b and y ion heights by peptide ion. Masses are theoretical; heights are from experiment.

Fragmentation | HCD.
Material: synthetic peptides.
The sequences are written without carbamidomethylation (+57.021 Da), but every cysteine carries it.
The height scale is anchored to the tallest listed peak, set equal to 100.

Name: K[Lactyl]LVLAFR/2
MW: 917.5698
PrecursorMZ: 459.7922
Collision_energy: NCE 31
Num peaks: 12
175.119 20 y1
303.192 1 y5^2
314.207 26 b2
322.187 9 y2
393.224 19 y3
413.276 21 b3
506.309 44 y4
526.360 1 b4
597.397 1 b5
605.377 100 y5
718.461 24 y6
744.465 1 b6

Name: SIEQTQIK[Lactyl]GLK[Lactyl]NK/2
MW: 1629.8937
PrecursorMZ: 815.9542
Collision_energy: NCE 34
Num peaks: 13
147.113 2 y1
201.123 4 b2
330.166 8 b3
416.250 1 y6^2
631.377 85 y5
685.880 3 b11^2
687.331 5 b6
800.415 4 b7
831.493 100 y6
944.578 97 y7
1000.531 1 b8
1170.636 7 b10
1370.753 5 b11

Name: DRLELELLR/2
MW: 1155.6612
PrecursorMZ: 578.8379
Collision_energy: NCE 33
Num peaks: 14
175.119 58 y1
272.135 8 b2
288.203 9 y2
401.287 17 y3
514.262 7 b4
521.324 100 y8^2
530.330 4 y4
627.346 5 b5
643.414 16 y5
756.389 28 b6
772.456 14 y6
869.473 20 b7
885.540 22 y7
982.557 13 b8

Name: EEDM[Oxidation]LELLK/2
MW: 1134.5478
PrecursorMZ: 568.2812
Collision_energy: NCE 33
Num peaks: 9
147.113 100 y1
259.092 8 b2
260.197 53 y2
373.281 43 y3
502.324 44 y4
615.408 49 y5
762.443 15 y6
877.470 27 y7
1006.513 6 y8

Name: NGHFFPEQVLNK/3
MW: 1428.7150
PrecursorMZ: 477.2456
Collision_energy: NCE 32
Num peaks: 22
131.081 6 y2^2
147.113 42 y1
172.072 4 b2
187.624 10 y3^2
261.156 81 y2
309.131 38 b3
350.664 15 b6^2
374.240 50 y3
414.235 14 y7^2
456.199 69 b4
473.308 49 y4
479.214 2 b8^2
561.303 1 y9^2
601.367 25 y5
603.267 100 b5
700.320 2 b6
730.409 15 y6
827.462 10 y7
829.363 10 b7
957.421 2 b8
974.531 3 y8
1056.490 1 b9

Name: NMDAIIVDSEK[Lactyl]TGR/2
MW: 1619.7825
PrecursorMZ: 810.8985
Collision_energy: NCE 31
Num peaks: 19
175.119 16 y1
232.140 8 y2
246.091 48 b2
333.188 7 y3
361.118 43 b3
432.155 77 b4
533.304 11 y4
545.239 27 b5
658.323 3 b6
662.347 4 y5
749.379 31 y6
757.391 1 b7
864.406 47 y7
872.418 1 b8
963.474 81 y8
1076.558 100 y9
1189.642 29 y10
1260.679 14 y11
1375.706 16 y12

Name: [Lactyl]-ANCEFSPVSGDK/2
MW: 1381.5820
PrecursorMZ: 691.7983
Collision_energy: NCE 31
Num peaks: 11
144.066 38 b1
147.113 34 y1
258.108 100 b2
319.161 37 y3
406.193 43 y4
418.139 2 b3
505.262 12 y5
602.314 84 y6
689.346 78 y7
836.415 74 y8
965.457 38 y9

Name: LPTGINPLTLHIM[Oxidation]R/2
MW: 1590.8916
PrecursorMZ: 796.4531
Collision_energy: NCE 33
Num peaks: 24
175.119 51 y1
211.144 21 b2
312.192 12 b3
322.154 5 y2
369.213 59 b4
435.238 10 y3
482.297 16 b5
498.787 13 y8^2
555.808 9 y9^2
572.297 18 y4
596.340 32 b6
640.861 5 y11^2
685.381 12 y5
691.385 4 y12^2
739.911 30 y13^2
786.429 17 y6
899.513 5 y7
907.525 3 b9
996.566 100 y8
1110.609 52 y9
1157.668 5 b11
1223.693 6 y10
1280.714 12 y11
1381.762 21 y12

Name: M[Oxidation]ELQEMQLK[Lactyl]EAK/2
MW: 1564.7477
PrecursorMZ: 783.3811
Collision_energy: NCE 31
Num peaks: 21
147.113 32 y1
218.150 27 y2
277.085 85 b2
347.193 29 y3
390.169 100 b3
460.250 2 y7^2
518.228 14 b4
547.309 38 y4
588.800 1 y9^2
645.342 3 y10^2
647.271 4 b5
660.393 22 y5
710.328 4 b11^2
778.311 2 b6
788.451 14 y6
906.370 1 b7
919.492 27 y7
1048.534 33 y8
1176.593 28 y9
1289.677 5 y10
1418.720 1 y11

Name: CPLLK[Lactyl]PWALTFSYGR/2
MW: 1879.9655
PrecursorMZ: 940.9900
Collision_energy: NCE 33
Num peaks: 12
175.119 11 y1
232.140 2 y2
395.204 2 y3
482.236 2 y4
599.306 2 y10^2
629.304 3 y5
730.352 6 y6
843.436 6 y7
914.473 8 y8
1100.552 5 y9
1197.605 100 y10
1397.721 6 y11

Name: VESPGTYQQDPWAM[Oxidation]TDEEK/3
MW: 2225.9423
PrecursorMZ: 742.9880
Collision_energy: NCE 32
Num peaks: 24
147.113 21 y1
203.103 8 y3^2
229.118 100 b2
276.155 16 y2
316.150 39 b3
405.198 18 y3
561.742 69 y9^2
571.272 15 b6
619.256 8 y10^2
621.273 37 y5
734.336 57 b7
768.308 15 y6
839.345 73 y7
862.394 18 b8
879.370 14 y14^2
990.453 3 b9
1025.424 50 y8
1064.444 5 y18^2
1105.480 1 b10
1122.477 74 y9
1202.532 5 b11
1237.504 4 y10
1365.563 9 y11
1493.621 1 y12

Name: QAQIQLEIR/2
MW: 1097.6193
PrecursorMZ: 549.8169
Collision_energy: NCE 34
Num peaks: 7
175.119 100 y1
288.203 26 y2
417.246 10 y3
485.788 7 y8^2
530.330 19 y4
658.388 61 y5
771.472 31 y6

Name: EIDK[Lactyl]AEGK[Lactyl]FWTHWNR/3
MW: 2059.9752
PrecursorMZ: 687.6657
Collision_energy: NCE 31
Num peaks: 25
175.119 49 y1
243.134 28 b2
289.162 34 y2
306.654 8 y4^2
315.161 7 b5^2
357.178 27 y5^2
450.217 5 y6^2
475.241 38 y3
523.751 12 y7^2
612.300 67 y4
623.809 10 y8^2
652.320 56 y9^2
713.348 100 y5
716.841 36 y10^2
752.360 82 y11^2
852.418 28 y12^2
899.427 52 y6
909.932 33 y13^2
1015.494 1 b8
1046.495 39 y7
1246.612 2 y8
1303.633 24 y9
1432.676 7 y10
1503.713 5 y11
1703.829 4 y12